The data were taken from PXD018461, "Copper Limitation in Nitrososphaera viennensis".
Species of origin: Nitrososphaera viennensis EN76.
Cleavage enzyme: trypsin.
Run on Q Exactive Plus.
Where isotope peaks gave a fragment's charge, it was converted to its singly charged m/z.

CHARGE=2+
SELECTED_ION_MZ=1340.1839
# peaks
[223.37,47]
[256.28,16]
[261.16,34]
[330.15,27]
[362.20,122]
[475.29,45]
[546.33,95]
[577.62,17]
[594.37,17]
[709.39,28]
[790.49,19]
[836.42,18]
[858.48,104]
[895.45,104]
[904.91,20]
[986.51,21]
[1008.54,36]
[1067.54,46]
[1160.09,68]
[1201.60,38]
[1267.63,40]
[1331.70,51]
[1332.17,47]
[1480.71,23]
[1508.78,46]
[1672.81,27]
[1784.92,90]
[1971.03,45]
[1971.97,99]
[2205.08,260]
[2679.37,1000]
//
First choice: EFAAVAIRPEMVGHYLGEYAITNK (0.90)
Molecular formula: C122H187N31O35S
Precursor mass error: +0.2 ppm
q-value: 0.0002
Species: Nitrososphaera viennensis
Observed mass: 2678.353 Da
Peak labels: {"2679.37": "p", "2205.08": "b(20)", "362.20": "y(3)", "895.45": "y(8)", "858.48": "b(8)", "546.33": "y(5)", "1784.92": "b(16)", "1067.54": "b(19)^2", "1508.78": "b(14)", "475.29": "y(4)", "1201.60": "b(22)-17^2", "1008.54": "y(9)", "261.16": "y(2)", "709.39": "y(6)", "330.15": "b(3)-18", "836.42": "b(15)^2"}